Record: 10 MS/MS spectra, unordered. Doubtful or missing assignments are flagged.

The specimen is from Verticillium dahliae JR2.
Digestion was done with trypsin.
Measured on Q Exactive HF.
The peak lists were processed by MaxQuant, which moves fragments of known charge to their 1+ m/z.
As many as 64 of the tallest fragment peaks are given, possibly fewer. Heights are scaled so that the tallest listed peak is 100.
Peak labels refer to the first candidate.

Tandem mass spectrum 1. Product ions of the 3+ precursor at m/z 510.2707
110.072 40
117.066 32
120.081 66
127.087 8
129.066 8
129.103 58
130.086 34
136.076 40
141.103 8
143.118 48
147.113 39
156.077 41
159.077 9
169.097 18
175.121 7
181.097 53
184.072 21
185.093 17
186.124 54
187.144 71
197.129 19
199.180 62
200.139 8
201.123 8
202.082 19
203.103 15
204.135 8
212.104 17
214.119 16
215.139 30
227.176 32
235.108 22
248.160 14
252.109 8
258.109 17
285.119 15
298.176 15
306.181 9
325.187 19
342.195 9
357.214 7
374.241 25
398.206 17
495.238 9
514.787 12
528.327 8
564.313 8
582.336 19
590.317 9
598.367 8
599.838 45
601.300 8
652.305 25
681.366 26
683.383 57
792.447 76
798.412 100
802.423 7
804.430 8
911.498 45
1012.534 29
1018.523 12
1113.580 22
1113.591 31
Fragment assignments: 147.113 (y1); 374.241 (y3); 582.336 (y5); 683.383 (y6); 342.195 (y6^2); 798.412 (y7); 911.498 (y8); 1012.534 (y9); 1113.591 (y10); 202.082 (b2); 129.103 (y1-H2O); 130.086 (y1-NH3); 357.214 (y3-NH3); 184.072 (b2-H2O); 285.119 (b3-H2O); 398.206 (b4-H2O); 117.066 (a1); 110.072 (imm(H))
ID: [Carbamidomethyl]-SGTLTTLDTAHNLK [0.70]; else another sequence or form [0.30]

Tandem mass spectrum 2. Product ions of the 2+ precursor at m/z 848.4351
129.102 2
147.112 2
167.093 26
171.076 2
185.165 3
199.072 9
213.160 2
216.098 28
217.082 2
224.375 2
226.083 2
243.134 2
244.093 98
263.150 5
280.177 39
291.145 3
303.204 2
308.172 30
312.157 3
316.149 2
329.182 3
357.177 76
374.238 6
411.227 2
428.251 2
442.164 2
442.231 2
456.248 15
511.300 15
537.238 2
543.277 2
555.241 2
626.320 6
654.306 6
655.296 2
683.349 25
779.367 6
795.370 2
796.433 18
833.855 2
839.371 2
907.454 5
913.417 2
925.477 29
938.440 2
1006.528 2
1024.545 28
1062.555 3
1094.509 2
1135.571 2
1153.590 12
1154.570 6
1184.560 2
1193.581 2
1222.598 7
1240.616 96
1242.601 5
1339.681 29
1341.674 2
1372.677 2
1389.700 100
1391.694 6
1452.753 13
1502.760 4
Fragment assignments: 147.112 (y1); 303.204 (y3); 374.238 (y4); 511.300 (y5); 626.320 (y6); 683.349 (y7); 796.433 (y8); 925.477 (y9); 1024.545 (y10); 1153.590 (y11); 1240.616 (y12); 1339.681 (y13); 1452.753 (y14); 244.093 (b2); 357.177 (b3); 456.248 (b4); 543.277 (b5); 129.102 (y1-H2O); 907.454 (y9-H2O); 1006.528 (y10-H2O); 1135.571 (y11-H2O); 1222.598 (y12-H2O); 226.083 (b2-H2O); 654.306 (b6-H2O); 216.098 (a2); 329.182 (a3); 428.251 (a4); 185.165 (int. LV-CO); 199.072 (int. SE-H2O); 213.160 (int. LV); 217.082 (int. SE); 243.134 (int. EL); 316.149 (int. VSE)
ID: [Carbamidomethyl]-GELVSEVEIGDHAGVK [0.70]; else another sequence or form [0.30]

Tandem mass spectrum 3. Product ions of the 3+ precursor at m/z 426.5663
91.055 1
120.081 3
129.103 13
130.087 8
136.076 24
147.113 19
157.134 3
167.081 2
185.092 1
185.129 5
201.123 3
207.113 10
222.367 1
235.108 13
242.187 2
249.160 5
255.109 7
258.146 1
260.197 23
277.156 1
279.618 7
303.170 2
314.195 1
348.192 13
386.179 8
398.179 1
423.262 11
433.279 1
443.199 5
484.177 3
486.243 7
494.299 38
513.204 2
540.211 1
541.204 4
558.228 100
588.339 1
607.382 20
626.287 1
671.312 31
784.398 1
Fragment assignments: 147.113 (y1); 260.197 (y2); 423.262 (y3); 494.299 (y4); 607.382 (y5); 443.199 (b3); 558.228 (b4); 279.618 (b4^2); 671.312 (b5); 784.398 (b6); 129.103 (y1-H2O); 130.087 (y1-NH3); 242.187 (y2-H2O); 541.204 (b4-NH3); 157.134 (int. IA-CO); 185.129 (int. IA); 207.113 (int. AY-CO); 235.108 (int. AY); 249.160 (int. YL-CO); 277.156 (int. YL); 348.192 (int. IAY); 386.179 (int. RND); 136.076 (imm(Y))
ID: [Carbamidomethyl]-DRNDLIAYLK [0.55]; else DRND[Carbamidomethyl]LIAYLK [0.10]; else another sequence or form [0.35]
The doubt is over which residue is modified.

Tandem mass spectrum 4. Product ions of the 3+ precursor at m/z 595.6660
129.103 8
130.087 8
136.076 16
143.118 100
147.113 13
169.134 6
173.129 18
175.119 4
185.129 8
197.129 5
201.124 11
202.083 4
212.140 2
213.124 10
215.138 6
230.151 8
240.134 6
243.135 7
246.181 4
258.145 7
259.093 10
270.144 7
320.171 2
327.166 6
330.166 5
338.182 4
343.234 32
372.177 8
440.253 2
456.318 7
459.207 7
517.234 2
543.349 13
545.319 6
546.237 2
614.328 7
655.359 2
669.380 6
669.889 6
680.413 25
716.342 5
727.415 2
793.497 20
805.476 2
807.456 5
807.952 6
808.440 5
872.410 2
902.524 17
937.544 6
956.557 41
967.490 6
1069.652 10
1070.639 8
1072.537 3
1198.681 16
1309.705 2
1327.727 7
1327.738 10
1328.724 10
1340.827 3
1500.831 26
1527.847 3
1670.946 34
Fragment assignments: 147.113 (y1); 246.181 (y2); 343.234 (y3); 456.318 (y4); 543.349 (y5); 680.413 (y6); 793.497 (y7); 956.557 (y8); 1069.652 (y9); 1198.681 (y10); 1327.727 (y11); 1527.847 (y13); 807.952 (y14^2); 258.145 (b2); 716.342 (b6); 129.103 (y1-H2O); 130.087 (y1-NH3); 1309.705 (y11-H2O); 655.359 (y11-H2O^2); 240.134 (b2-H2O); 327.166 (b3-H2O); 440.253 (b4-H2O); 143.118 (a1); 230.151 (a2); 169.134 (int. PV-CO); 173.129 (int. SI-CO); 197.129 (int. PV); 201.124 (int. SI); 215.138 (int. IE-CO); 243.135 (int. IE); 259.093 (int. EE); 320.171 (int. LHS-H2O); 330.166 (int. SIE); 338.182 (int. LHS); 372.177 (int. IEE); 459.207 (int. SIEE); 136.076 (imm(Y)); 1328.724 (y11 isotope)
ID: [Carbamidomethyl]-ISSIEEIYLHSLPVK [0.90]
Elemental formula: C82H133N19O25
Monoisotopic mass: 1783.9720 Da
Precursor mass error: +2.3 ppm
Organism: Verticillium dahliae

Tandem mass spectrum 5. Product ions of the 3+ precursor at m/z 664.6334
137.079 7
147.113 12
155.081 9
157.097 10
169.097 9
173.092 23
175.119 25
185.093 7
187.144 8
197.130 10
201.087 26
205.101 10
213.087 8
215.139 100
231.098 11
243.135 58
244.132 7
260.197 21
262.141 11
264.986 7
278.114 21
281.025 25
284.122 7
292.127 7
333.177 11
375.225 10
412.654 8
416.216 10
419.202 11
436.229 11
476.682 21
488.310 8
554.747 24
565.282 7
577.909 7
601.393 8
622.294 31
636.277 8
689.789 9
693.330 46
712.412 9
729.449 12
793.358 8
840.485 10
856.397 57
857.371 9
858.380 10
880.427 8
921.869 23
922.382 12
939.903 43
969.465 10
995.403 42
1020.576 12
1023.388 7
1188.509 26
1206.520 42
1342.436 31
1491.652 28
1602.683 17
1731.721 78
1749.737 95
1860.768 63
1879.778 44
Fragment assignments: 175.119 (y1); 436.229 (y3); 565.282 (y4); 622.294 (y5); 693.330 (y6); 856.397 (y7); 969.465 (y8); 689.789 (y12^2); 1491.652 (y13); 1749.737 (y15); 939.903 (y16^2); 243.135 (b2); 1023.388 (b9); 419.202 (y3-NH3); 1602.683 (y14-H2O); 1731.721 (y15-H2O); 1860.768 (y16-H2O); 215.139 (a2); 995.403 (a9); 292.127 (int. YAG)
ID: IEEELGDQAIYAGENFR plus a potassium ion in place of a proton (+37.956 Da), site not determined [0.90]
Organism: Verticillium dahliae

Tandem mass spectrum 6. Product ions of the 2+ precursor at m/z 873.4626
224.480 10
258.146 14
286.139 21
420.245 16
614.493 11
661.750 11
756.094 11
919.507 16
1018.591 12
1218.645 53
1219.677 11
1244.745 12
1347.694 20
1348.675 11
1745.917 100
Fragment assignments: 420.245 (y4); 919.507 (y8); 1218.645 (y11); 1347.694 (y12); 286.139 (b3); 258.146 (a3); 1745.917 (precursor)
ID: N[Deamidated]GLLEAEVEKLESSVK [0.90]
Elemental formula: C75H128N18O29
Monoisotopic mass: 1744.9095 Da
Precursor mass error: +0.7 ppm
Organism: Verticillium dahliae

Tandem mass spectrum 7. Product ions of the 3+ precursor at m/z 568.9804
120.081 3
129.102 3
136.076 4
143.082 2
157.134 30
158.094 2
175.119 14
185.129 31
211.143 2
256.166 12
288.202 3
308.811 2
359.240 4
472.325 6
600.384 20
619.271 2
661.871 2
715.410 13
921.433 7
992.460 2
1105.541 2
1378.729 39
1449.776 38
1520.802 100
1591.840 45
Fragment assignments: 175.119 (y1); 288.202 (y2); 359.240 (y3); 472.325 (y4); 600.384 (y5); 715.410 (y6); 1378.729 (y13); 1449.776 (y14); 1520.802 (y15); 1591.840 (y16); 185.129 (b2); 256.166 (b3); 1105.541 (b12); 158.094 (y1-NH3); 157.134 (a2); 143.082 (int. AA)
ID: LAAAGGEAITLDQLALR and a sodium ion in place of a proton (+21.982 Da), position not fixed by the fragments [0.90]
Organism: Verticillium dahliae

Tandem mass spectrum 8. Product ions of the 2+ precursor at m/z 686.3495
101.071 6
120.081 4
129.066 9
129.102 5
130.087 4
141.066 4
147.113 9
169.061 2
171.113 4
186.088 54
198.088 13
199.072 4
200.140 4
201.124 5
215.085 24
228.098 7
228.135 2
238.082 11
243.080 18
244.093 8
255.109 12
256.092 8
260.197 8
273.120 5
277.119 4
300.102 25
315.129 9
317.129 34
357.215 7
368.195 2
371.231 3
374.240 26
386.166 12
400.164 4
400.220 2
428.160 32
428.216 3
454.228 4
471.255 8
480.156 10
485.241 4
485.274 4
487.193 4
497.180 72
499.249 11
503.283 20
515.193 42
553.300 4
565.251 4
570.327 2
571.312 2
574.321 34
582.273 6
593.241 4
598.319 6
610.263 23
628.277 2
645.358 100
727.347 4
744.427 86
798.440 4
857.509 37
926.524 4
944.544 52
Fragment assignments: 147.113 (y1); 260.197 (y2); 374.240 (y3); 503.283 (y4); 574.321 (y5); 645.358 (y6); 744.427 (y7); 857.509 (y8); 944.544 (y9); 243.080 (b2); 300.102 (b3); 428.160 (b4); 515.193 (b5); 628.277 (b6); 727.347 (b7); 129.102 (y1-H2O); 130.087 (y1-NH3); 357.215 (y3-NH3); 485.274 (y4-H2O); 926.524 (y9-H2O); 497.180 (b5-H2O); 610.263 (b6-H2O); 215.085 (a2); 400.164 (a4); 171.113 (int. VA); 186.088 (int. GQ); 200.140 (int. NI-CO); 201.124 (int. SL); 228.135 (int. NI); 244.093 (int. EN); 255.109 (int. GQS-H2O); 273.120 (int. GQS); 315.129 (int. AEN); 371.231 (int. SLVA); 386.166 (int. AAEN); 428.216 (int. AENI); 101.071 (imm(Q))
ID: C[Pyro-carbamidomethyl]VGQSLVAAENIK [0.75]; else another sequence or form [0.25]

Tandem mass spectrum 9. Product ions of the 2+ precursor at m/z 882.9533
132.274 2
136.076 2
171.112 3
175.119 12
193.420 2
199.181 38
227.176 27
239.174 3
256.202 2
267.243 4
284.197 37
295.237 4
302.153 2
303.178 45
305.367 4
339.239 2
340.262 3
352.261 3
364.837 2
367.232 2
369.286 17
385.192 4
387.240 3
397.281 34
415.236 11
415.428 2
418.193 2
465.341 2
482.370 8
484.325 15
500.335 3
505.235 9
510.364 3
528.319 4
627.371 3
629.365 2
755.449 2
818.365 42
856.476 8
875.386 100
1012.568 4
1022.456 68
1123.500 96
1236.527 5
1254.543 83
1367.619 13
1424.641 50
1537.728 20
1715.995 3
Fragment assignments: 175.119 (y1); 303.178 (y3); 505.235 (y5); 818.365 (y8); 875.386 (y9); 1022.456 (y10); 1123.500 (y11); 1254.543 (y12); 1367.619 (y13); 1424.641 (y14); 1537.728 (y15); 227.176 (b2); 340.262 (b3); 397.281 (b4); 510.364 (b5); 1236.527 (y12-H2O); 199.181 (a2); 369.286 (a4); 482.370 (a5); 171.112 (int. LG); 284.197 (int. ILG); 302.153 (int. GLM); 415.236 (int. LGLM)
ID: IILGLMTFGPSESDGAR isolated at M+1 [0.99]
Elemental formula: C77H126N20O25S
Monoisotopic mass: 1762.8924 Da

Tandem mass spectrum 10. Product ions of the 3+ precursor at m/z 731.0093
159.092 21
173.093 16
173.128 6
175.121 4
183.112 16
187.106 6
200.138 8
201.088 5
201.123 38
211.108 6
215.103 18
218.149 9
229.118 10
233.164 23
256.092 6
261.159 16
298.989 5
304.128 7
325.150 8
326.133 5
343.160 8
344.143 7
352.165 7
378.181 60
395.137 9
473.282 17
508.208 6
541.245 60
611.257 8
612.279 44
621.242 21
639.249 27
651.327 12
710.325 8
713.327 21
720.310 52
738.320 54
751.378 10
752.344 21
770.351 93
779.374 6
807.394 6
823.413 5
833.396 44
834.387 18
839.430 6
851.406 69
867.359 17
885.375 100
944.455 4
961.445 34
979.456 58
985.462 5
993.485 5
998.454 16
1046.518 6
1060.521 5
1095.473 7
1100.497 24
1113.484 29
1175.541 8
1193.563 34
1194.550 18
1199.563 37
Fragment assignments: 218.149 (y2); 378.181 (y3); 541.245 (y4); 612.279 (y5); 713.327 (y6); 770.351 (y7); 885.375 (y8); 998.454 (y9); 1113.484 (y10); 201.088 (b2); 639.249 (b5); 738.320 (b6); 851.406 (b7); 979.456 (b8); 1193.563 (b10); 200.138 (y2-H2O); 201.123 (y2-NH3); 752.344 (y7-H2O); 867.359 (y8-H2O); 1095.473 (y10-H2O); 1194.550 (y11-H2O); 621.242 (b5-H2O); 720.310 (b6-H2O); 833.396 (b7-H2O); 961.445 (b8-H2O); 1060.521 (b9-H2O); 1175.541 (b10-H2O); 173.093 (a2); 611.257 (a5); 710.325 (a6); 823.413 (a7); 187.106 (int. VD-CO); 215.103 (int. VD); 229.118 (int. DL); 343.160 (int. QVD); 344.143 (int. DLN[Deamidated]); 395.137 (int. AYC[Carbamidomethyl]); 159.092 (imm(W))
ID: EAWDHVIQVDLN[Deamidated]GTAYC[Carbamidomethyl]AK [0.99]
Elemental formula: C96H143N25O32S
Monoisotopic mass: 2190.0052 Da
Precursor mass error: +0.4 ppm
Organism: Verticillium dahliae